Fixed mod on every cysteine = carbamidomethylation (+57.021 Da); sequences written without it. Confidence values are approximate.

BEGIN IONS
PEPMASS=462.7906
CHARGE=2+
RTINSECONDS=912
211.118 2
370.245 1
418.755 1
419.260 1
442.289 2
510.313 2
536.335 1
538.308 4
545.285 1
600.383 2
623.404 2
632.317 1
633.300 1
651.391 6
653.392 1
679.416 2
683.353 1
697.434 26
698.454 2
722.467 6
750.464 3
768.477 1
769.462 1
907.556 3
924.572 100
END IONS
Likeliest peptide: ARPGGVLVR
Confidence: firm, 99%
Runners-up: none in contention
Elemental formula: C40H73N15O10 | Calculated monoisotopic mass: 923.5665 Da | Backbone bonds with an ion: 5 of 8
Assignments:
ion	m/z
b(2)-NH3	211.118
y(3)-NH3	370.245
y(8)-NH3++	418.755
a(6)	510.313
b(6)	538.308
y(6)	600.383
b(7)	651.391
y(7)	697.434
a(8)	722.467
b(8)	750.464
prec	924.572

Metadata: The sample material stems from Caulobacter vibrioides NA1000. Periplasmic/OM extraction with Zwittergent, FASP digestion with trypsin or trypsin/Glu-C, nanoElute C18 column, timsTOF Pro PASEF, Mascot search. Sample conditions: strain: NA1000; medium: PYE. Protease for the digest: trypsin. Acquisition was done on timsTOF Pro.